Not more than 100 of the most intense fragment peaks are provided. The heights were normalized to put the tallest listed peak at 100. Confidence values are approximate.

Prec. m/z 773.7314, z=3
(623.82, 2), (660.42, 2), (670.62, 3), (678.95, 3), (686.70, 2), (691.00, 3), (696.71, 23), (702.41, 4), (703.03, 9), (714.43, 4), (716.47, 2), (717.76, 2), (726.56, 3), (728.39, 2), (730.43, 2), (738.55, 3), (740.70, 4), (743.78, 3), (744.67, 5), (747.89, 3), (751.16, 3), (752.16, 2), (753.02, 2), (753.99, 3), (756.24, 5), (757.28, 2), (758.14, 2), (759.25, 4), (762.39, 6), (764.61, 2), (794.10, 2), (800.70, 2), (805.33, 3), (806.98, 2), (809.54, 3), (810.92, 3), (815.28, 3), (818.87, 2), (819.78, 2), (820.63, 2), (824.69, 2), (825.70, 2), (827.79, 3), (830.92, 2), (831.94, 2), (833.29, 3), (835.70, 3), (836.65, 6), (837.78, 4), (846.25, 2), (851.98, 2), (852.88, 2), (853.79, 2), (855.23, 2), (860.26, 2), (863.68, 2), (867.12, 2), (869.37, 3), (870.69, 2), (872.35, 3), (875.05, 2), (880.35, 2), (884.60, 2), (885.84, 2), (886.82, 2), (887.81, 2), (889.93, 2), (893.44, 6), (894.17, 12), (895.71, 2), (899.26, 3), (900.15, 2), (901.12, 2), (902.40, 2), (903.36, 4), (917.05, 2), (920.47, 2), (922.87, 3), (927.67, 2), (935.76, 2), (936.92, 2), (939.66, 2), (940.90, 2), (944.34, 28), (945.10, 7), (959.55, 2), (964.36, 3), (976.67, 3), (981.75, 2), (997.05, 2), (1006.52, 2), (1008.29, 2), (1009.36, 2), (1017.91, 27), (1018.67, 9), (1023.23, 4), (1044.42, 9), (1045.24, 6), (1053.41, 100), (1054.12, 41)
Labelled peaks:
762.39 → b(7)+
944.34 → y(16)++
1017.91 → y(17)++
1044.42 → y(18)-H2O++ or y(18)-NH3++
1053.41 → y(18)++
Call: TIAFTNNAFNNVFKEFNISK
Match confidence: very likely, 90%
PTMs: none
Formula: C107H159N27O31
Precursor error: +1.2 ppm
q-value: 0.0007
Species: Mesomycoplasma hyopneumoniae

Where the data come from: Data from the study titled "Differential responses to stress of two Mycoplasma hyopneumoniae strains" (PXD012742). Species listed for the study: Mesomycoplasma hyopneumoniae J and Mesomycoplasma hyopneumoniae 7448. Recorded for this sample: strain: 7448; treatment: control (no stress). The peptides result from digestion with trypsin. Fragmentation by CID; spectra measured on LTQ Orbitrap Elite. Fragment masses are of low resolution, good to about 0.5 m/z.